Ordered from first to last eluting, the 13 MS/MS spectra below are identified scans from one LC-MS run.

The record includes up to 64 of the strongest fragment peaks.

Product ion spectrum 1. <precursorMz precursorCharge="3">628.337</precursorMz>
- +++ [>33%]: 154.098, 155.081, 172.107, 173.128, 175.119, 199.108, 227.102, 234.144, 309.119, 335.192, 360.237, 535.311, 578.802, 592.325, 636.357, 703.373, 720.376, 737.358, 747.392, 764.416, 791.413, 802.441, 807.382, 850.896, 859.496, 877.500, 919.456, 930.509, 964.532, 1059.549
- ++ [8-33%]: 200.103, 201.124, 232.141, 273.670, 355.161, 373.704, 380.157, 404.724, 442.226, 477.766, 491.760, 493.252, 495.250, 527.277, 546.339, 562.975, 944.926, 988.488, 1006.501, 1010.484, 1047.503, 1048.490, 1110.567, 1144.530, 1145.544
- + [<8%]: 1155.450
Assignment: LNQHVQAQSLQTSLTSK
ID confidence: 99%
Mods: none
Elemental formula: C79H135N25O28
Protein's organism: Mus musculus
Neutral mass: 1881.989 Da
Explained peaks: {"y6": 636.36, "y7": 764.42, "y7-17": 747.39, "y9": 964.53, "y3": 335.19, "b6": 720.38, "b7": 791.41, "y8-18": 859.50, "b5": 592.33, "y8": 877.50, "y5": 535.31, "y2": 234.14, "b4": 493.25, "b9-18": 988.49, "b9": 1006.50, "b9-17^2+": 495.25, "y7-18^2+": 373.70}

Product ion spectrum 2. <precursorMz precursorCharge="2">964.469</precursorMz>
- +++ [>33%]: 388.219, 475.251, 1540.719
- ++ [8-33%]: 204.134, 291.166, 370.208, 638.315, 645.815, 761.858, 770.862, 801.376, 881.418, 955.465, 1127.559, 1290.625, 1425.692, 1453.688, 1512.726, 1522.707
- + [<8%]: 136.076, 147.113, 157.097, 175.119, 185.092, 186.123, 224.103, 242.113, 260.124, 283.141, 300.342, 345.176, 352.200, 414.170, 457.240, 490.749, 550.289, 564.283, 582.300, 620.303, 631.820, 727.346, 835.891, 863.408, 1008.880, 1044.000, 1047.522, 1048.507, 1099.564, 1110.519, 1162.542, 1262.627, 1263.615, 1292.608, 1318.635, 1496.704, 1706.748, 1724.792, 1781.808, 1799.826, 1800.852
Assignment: SGLSAGHRDVFYYSPSGK
ID confidence: 99%
Mods: none
Elemental formula: C86H126N24O27
Protein's organism: Mus musculus
Neutral mass: 1926.923 Da
Explained peaks: {"y4": 388.22, "y5": 475.25, "b14": 1540.72, "b13": 1453.69, "p-18^2+": 955.47, "b14-18": 1522.71, "y2": 204.13, "y6": 638.32, "b12": 1290.63, "y13": 1512.73, "b11": 1127.56, "y4-18": 370.21, "b12^2+": 645.82, "a13": 1425.69, "y7": 801.38, "b14-18^2+": 761.86, "y3": 291.17, "b14^2+": 770.86, "b9": 881.42, "y5-18": 457.24, "b11^2+": 564.28, "b13^2+": 727.35, "SP internal": 185.09, "imm. Y": 136.08, "a12": 1262.63, "y1": 147.11, "y9": 1047.52, "b9-18": 863.41, "y15^2+": 835.89, "PSG-18 internal": 224.10, "PSG internal": 242.11, "y2-18": 186.12, "y11": 1318.64, "SP-28 internal": 157.10, "a11": 1099.56, "y6-18": 620.30, "b10^2+": 490.75, "y10": 1162.54, "b4": 345.18, "b17": 1781.81, "b16": 1724.79}

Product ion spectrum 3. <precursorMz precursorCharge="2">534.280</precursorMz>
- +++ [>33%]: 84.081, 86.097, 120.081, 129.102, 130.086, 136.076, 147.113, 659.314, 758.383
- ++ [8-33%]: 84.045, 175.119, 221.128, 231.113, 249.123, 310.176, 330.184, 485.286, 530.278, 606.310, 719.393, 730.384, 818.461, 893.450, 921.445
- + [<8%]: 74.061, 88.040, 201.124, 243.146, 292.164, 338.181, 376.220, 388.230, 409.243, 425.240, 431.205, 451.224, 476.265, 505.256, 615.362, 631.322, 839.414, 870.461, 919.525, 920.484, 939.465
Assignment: [Gln->pyro-Glu]-QYRVEVYK
ID confidence: 99%
Mods: cyclisation to pyroglutamate on the N-terminus
Elemental formula: C50H74N12O14
Protein's organism: Mus musculus
Neutral mass: 1066.545 Da
Explained peaks: {"imm. Y": 136.08, "y1-18": 129.10, "y1": 147.11, "b5": 659.31, "imm. K-17": 84.08, "y1-17": 130.09, "b6": 758.38, "y2": 310.18, "b7": 921.45, "a7": 893.45, "a1": 84.05, "a6": 730.38, "y2-18": 292.16, "a5": 631.32, "y6-18^2+": 388.23, "y3": 409.24, "b3": 431.21}
Apparently also in the isolation window: FTVLTESAAK, charge 2, m/z 533.79; its peaks: b2 249.12, y4 376.22, y6 606.31, y7 719.39, y8 818.46

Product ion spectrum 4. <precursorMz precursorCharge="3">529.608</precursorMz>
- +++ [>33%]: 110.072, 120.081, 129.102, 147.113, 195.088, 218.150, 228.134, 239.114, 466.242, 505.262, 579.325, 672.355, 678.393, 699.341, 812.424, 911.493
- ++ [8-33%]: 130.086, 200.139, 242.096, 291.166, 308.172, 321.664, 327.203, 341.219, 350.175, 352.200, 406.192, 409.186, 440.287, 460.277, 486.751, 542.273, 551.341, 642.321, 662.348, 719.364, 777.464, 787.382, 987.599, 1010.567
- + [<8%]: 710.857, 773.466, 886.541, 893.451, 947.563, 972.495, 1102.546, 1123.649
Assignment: QMILEGKDPDLEAK
ID confidence: 90%
Mods: none
Elemental formula: C68H115N17O24S
Protein's organism: Mus musculus
Neutral mass: 1585.802 Da
Explained peaks: {"y1-18": 129.10, "y1": 147.11, "y6": 672.36, "y2": 218.15, "y1-17": 130.09, "y2-18": 200.14, "y7": 787.38, "b2-18": 242.10, "y4": 460.28, "y9^2+": 486.75, "y10-18^2+": 542.27, "y9": 972.50}

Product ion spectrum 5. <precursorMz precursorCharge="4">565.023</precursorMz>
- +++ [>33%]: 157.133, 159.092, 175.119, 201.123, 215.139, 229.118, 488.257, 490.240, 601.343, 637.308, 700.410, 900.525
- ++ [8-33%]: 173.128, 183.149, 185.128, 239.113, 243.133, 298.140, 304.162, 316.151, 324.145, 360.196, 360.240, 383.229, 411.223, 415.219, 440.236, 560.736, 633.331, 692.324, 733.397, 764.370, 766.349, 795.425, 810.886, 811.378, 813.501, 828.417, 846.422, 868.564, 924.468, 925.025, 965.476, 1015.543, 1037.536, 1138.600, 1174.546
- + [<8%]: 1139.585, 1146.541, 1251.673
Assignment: SARVETPSHPGGVSEEFWER
ID confidence: 90%
Mods: none
Elemental formula: C98H145N29O33
Neutral mass: 2256.063 Da
Explained peaks: {"y1": 175.12, "imm. W": 159.09, "y3": 490.24, "y4": 637.31, "b9": 965.48, "b16^2+": 810.89, "y2": 304.16, "y5": 766.35, "b8": 828.42}
Apparently also in the isolation window: LDSIVIQQGR, charge 2, m/z 564.82; its peaks: b2 229.12, b3 316.15, y3 360.20, y4 488.26, y5 601.34, y6 700.41, y8 900.53

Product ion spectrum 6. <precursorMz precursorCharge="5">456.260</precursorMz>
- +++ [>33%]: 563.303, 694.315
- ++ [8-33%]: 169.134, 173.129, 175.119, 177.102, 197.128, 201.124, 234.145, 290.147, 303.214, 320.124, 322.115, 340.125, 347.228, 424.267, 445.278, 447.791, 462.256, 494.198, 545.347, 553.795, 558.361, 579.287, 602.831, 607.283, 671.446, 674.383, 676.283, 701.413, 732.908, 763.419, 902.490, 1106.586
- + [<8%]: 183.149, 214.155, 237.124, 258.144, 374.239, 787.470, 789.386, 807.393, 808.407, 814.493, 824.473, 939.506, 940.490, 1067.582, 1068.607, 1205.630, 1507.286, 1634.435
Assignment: RAPVKPPTQPVGFDLEIEKR
ID confidence: 90%
Mods: none
Elemental formula: C103H169N29O29
Protein's organism: Mus musculus
Neutral mass: 2276.264 Da
Explained peaks: {"b4": 424.27, "y9^2+": 553.80, "y1": 175.12, "y5": 674.38, "y7": 902.49, "y2": 303.21, "y9": 1106.59, "y6": 787.47}
Apparently also in the isolation window: SDHPGISITDLSK, charge 3, m/z 457.24; its peaks: y2 234.15, b3 340.13, y3 347.23, y4 462.26, b5 494.20, y5 563.30, b6 607.28, b7 694.32, y7 763.42

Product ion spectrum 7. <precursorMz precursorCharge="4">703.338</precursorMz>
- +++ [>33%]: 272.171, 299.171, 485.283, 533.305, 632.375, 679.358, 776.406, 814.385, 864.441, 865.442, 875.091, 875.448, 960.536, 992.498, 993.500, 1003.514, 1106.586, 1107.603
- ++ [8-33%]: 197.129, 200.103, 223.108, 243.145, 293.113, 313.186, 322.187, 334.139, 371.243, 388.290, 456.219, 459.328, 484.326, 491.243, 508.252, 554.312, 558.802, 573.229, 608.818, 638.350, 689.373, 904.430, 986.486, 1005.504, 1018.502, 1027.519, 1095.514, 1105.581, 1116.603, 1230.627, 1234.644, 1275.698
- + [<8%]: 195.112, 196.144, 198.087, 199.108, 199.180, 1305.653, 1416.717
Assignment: TSYEEFTHKDGVWNLQNEVTKER
ID confidence: 90%
Mods: none
Elemental formula: C123H184N34O42
Protein's organism: Mus musculus
Neutral mass: 2809.323 Da
Explained peaks: {"y7": 875.45, "y8": 1003.51, "y4": 533.31, "y5": 632.38, "b15^2+": 904.43, "y8-17": 986.49, "y9": 1116.60, "y10": 1230.63, "b3-18": 334.14, "y9^2+": 558.80, "y17-18^2+": 1018.50, "y17^2+": 1027.52, "y11": 1416.72}

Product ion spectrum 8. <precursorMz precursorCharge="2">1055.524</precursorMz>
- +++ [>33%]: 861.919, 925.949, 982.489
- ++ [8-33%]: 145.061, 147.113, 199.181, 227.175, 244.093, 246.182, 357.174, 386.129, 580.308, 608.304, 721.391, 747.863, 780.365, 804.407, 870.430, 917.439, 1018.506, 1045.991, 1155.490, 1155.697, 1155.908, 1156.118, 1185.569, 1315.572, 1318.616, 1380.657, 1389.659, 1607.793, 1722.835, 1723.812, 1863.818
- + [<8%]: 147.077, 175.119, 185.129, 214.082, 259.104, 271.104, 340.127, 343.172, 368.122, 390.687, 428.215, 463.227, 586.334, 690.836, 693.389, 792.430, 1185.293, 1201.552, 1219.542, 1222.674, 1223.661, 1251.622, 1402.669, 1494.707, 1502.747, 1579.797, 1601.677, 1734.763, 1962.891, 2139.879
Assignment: IIEDHLASRSEENIDQLAG
ID confidence: 99%
Mods: none
Elemental formula: C88H144N26O34
Protein's organism: Mus musculus
Neutral mass: 2109.033 Da
Explained peaks: {"b16^2+": 925.95, "b15^2+": 861.92, "b17^2+": 982.49, "b13^2+": 747.86, "b14^2+": 804.41, "b6": 721.39, "b16-17^2+": 917.44, "b5": 608.30, "y13": 1389.66, "b15": 1722.84, "a2": 199.18, "EN internal": 244.09, "b12": 1380.66, "b14": 1607.79, "y12": 1318.62, "ENI internal": 357.17, "a5": 580.31, "b2": 227.18, "b7": 792.43, "y14": 1502.75, "b11": 1251.62, "b12^2+": 690.84, "b13": 1494.71, "LA internal": 185.13, "a6": 693.39, "DQLA internal": 428.22, "y2": 147.08}

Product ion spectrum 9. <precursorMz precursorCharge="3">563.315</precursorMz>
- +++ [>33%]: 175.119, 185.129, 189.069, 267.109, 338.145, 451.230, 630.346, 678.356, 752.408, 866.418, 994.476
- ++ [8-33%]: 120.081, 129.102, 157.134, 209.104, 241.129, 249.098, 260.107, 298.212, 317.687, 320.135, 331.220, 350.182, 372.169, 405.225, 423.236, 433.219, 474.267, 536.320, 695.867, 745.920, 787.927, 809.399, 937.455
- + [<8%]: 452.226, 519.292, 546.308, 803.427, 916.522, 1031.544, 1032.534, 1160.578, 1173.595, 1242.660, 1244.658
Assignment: IALMPLFQAEKDRR
ID confidence: 90%
Mods: none
Elemental formula: C75H126N22O20S
Protein's organism: Mus musculus
Neutral mass: 1686.923 Da
Explained peaks: {"y10^2+": 630.35, "b2": 185.13, "y12^2+": 752.41, "y1": 175.12, "y13^2+": 787.93, "a2": 157.13, "imm. F": 120.08, "y11^2+": 695.87, "b3": 298.21, "y2": 331.22, "y8-18": 1031.54, "y10-17": 1242.66}
Apparently also in the isolation window: MGAGMGFGLER, charge 2, m/z 563.26; its peaks: b2 189.07, b3 260.11, y4 474.27, y6 678.36, y7 809.40, y8 866.42, y9 937.46, y10 994.48

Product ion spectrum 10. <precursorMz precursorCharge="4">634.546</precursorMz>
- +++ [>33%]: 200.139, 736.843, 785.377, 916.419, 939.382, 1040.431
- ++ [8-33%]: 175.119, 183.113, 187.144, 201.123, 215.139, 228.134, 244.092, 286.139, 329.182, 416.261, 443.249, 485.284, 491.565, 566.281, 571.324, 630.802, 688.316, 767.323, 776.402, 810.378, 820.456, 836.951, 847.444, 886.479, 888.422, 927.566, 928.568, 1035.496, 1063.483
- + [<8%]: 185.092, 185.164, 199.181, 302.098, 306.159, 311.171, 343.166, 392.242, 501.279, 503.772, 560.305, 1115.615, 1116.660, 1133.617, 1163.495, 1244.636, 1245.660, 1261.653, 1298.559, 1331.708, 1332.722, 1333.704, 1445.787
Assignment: QERLEEMFPDEMDTPRDVAAR
ID confidence: 90%
Mods: none
Elemental formula: C105H167N31O38S2
Protein's organism: Mus musculus
Neutral mass: 2534.155 Da
Explained peaks: {"y13^2+": 736.84, "b7": 916.42, "b6": 785.38, "y11^2+": 630.80, "y12^2+": 688.32, "y1": 175.12, "y8^2+": 443.25, "y13^3+": 491.57, "b8": 1063.48, "a7": 888.42, "a8": 1035.50, "y4": 416.26, "y14^2+": 810.38, "y10^2+": 566.28, "DVA internal": 286.14}

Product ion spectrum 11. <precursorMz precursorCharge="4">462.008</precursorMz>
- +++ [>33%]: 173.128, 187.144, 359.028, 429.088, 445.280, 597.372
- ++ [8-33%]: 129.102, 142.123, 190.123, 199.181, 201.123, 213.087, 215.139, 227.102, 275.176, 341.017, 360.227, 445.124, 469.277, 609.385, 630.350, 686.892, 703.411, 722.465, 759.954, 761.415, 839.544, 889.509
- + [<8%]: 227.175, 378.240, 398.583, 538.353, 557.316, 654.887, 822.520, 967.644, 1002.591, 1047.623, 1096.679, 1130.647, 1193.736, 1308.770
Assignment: SLNGTIEQLKEELRSK
ID confidence: 90%
Mods: none
Elemental formula: C78H137N23O28
Protein's organism: Mus musculus
Neutral mass: 1844.003 Da
Explained peaks: {"a2": 173.13, "y1-18": 129.10, "b2": 201.12, "y10^2+": 630.35, "y11^2+": 686.89, "y6": 761.42, "y7": 889.51, "y9-17^2+": 557.32, "y8": 1002.59, "y9": 1130.65}

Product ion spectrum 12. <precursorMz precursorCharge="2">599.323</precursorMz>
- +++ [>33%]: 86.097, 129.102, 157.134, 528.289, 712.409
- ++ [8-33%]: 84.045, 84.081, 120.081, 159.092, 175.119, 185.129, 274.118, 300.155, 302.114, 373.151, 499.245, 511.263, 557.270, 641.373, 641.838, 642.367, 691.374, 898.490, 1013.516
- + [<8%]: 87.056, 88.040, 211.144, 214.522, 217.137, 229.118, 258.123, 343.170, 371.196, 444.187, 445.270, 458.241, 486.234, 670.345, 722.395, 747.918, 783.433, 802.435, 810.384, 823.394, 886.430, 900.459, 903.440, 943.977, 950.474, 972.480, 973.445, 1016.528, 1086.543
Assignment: ALDWAIPQQR
ID confidence: 99%
Mods: none
Elemental formula: C54H84N16O15
Protein's organism: Mus musculus
Neutral mass: 1196.631 Da
Explained peaks: {"y4": 528.29, "imm. L/I": 86.10, "a2": 157.13, "y6": 712.41, "imm. W": 159.09, "b2": 185.13, "y5": 641.37, "y1": 175.12, "b3": 300.16, "DWA internal": 373.15, "y8": 1013.52, "y7": 898.49, "DW internal": 302.11, "imm. Q-17": 84.05, "b5": 557.27, "DW-28 internal": 274.12, "y4-17": 511.26, "WA internal": 258.12, "b4": 486.23, "a4": 458.24, "LD internal": 229.12, "IP internal": 211.14, "imm. D": 88.04}

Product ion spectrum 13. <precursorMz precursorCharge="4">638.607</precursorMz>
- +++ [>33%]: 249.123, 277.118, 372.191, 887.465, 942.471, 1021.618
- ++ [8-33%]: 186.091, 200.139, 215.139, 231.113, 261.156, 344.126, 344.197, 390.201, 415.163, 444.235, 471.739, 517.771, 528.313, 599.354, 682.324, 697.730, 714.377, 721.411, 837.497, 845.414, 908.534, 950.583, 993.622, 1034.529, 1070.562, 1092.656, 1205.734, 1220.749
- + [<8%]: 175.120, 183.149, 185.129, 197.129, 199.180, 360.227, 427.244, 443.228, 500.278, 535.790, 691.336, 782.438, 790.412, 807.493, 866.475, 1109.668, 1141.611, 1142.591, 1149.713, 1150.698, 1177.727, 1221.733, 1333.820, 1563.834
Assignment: EFLAGAARPGLLTLAKPMDAPAVNK
ID confidence: 99%
Mods: none
Elemental formula: C115H191N31O32S
Protein's organism: Mus musculus
Neutral mass: 2550.399 Da
Explained peaks: {"y9": 942.47, "a2": 249.12, "b2": 277.12, "b3-18": 372.19, "y2": 261.16, "y5": 528.31, "LT internal": 215.14, "AK internal": 200.14, "y6": 599.35, "y21^3+": 697.73, "y22^3+": 721.41, "y9^2+": 471.74, "y7": 714.38, "b3": 390.20, "PMDA internal": 415.16, "y10": 1070.56, "PMD internal": 344.13, "y8": 845.41, "y10^2+": 535.79, "y11": 1141.61, "LT-18 internal": 197.13, "y15-18^2+": 782.44, "LA internal": 185.13, "b4-18": 443.23, "y3": 360.23}

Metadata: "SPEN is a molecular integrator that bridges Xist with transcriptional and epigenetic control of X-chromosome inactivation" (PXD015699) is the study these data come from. Organism(s): Mus musculus. Recorded for this sample: material: nuclear extract; extract: GFP-trap immunoprecipitate. Peptides were produced with trypsin as the protease. Precursors were fragmented using HCD; instrument: Q Exactive HF-X.